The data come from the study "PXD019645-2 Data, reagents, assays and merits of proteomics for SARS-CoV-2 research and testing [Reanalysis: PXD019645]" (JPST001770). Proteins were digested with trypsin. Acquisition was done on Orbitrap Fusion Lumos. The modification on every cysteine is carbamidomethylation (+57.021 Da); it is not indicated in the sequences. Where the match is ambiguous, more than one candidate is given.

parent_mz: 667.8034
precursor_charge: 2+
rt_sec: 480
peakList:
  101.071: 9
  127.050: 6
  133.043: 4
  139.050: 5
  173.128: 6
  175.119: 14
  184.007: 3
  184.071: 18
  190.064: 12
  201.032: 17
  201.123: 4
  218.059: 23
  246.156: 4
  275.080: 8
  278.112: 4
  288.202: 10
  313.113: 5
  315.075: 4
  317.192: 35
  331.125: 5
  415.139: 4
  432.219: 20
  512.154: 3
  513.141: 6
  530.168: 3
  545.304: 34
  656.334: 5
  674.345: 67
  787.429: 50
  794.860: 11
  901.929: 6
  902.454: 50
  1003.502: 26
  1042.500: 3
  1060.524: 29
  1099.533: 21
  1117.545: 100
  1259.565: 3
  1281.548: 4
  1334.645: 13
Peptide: GCGGTDIELDAAR 99%
Modifications: only the fixed ones; Mass error: -0.7 ppm; Intensity explained: 79%; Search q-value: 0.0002; Precursor neutral mass: 1333.592 Da
Ion assignments:
  1117.55 y(11)
  674.35 y(6)
  902.45 y(8)
  787.43 y(7)
  317.19 y(3)
  545.30 y(5)
  1060.52 y(10)
  1003.50 y(9)
  218.06 b(2)
  1099.53 y(11)-H2O
  432.22 y(4)
  175.12 y(1)
  190.06 a(2)
  275.08 b(3)
  656.33 y(6)-H2O
  331.13 GGTD internal
  246.16 y(2)
  133.04 C(cam) immonium
  415.14 b(5)-H2O
  1259.57 y(12)-H2O
  530.17 b(6)-H2O